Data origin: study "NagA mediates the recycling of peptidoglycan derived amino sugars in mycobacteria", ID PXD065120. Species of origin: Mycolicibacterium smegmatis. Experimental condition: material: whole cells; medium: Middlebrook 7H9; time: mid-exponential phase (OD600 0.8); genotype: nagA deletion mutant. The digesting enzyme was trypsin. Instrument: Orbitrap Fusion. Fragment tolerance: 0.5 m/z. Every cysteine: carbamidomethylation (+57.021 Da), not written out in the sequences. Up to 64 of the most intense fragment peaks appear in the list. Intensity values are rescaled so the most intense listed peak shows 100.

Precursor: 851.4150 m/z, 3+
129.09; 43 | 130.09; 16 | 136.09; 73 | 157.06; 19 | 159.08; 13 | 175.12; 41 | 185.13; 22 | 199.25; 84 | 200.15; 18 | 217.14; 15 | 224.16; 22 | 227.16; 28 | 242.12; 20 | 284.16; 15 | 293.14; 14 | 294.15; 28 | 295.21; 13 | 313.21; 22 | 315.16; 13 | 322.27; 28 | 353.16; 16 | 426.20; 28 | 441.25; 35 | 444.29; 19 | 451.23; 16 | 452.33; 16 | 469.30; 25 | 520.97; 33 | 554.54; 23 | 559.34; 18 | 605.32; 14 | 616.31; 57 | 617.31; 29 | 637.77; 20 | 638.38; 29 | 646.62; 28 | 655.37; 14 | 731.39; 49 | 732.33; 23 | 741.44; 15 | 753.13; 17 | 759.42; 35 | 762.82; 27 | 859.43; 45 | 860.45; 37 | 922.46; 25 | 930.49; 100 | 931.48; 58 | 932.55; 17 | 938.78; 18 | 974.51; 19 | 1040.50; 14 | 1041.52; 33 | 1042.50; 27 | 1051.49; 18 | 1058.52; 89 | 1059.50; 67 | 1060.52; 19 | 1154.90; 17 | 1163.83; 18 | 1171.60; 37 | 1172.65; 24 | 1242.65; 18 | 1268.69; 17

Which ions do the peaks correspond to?
- 175.12: y1
- 322.27: y2
- 469.30: y3
- 616.31: y4
- 731.39: y5
- 859.43: y6
- 930.49: y7
- 1058.52: y8
- 1171.60: y9
- 1242.65: y10
- 444.29: b4
- 559.34: b5
- 759.42: b7
- 922.46: b8
- 1051.49: b9
- 605.32: b11^2
- 451.23: y3-H2O
- 1040.50: y8-H2O
- 1041.52: y8-NH3
- 185.13: b2-H2O
- 313.21: b3-H2O
- 426.20: b4-H2O
- 741.44: b7-H2O
- 136.09: imm. Y
- 617.31: y4 M+1
- 732.33: y5 M+1
- 931.48: y7 M+1
- 1059.50: y8 M+1
- 1172.65: y9 M+1

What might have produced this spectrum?
DSKIDSLYEGTTAIQAQDFFFR 0.99